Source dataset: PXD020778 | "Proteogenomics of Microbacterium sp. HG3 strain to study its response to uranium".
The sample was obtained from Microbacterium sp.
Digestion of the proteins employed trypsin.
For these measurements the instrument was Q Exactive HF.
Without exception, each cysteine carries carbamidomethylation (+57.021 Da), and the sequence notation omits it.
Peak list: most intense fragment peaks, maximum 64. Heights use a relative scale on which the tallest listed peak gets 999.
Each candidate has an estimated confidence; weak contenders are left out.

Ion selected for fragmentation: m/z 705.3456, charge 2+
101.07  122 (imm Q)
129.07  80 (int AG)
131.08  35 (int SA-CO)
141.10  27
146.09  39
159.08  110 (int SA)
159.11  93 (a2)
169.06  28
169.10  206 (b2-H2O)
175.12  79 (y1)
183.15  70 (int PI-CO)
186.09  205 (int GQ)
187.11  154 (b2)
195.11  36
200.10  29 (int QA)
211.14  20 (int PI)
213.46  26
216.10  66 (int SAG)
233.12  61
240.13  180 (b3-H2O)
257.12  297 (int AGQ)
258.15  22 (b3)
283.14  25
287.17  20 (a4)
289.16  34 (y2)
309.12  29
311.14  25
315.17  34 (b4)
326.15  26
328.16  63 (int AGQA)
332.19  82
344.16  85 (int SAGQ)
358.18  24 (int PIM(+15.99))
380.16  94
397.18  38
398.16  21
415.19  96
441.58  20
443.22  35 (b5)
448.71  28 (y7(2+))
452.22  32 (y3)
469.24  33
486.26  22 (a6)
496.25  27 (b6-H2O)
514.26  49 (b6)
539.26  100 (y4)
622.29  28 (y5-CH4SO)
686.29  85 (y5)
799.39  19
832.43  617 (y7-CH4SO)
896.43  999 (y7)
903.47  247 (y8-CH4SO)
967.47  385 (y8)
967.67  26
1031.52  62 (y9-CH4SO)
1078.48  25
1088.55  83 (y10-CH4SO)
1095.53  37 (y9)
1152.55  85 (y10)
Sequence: VSAGQAPIM(+15.99)SYNR
How sure: 99%
Formula: C59H96N18O20S
Theoretical neutral mass: 1408.6769 Da
Precursor mass error: -0.2 ppm
Explained intensity: 86%
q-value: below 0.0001
Measured neutral mass: 1408.677 Da
Order not fixed by the main ion series: V1-S2, P7-I8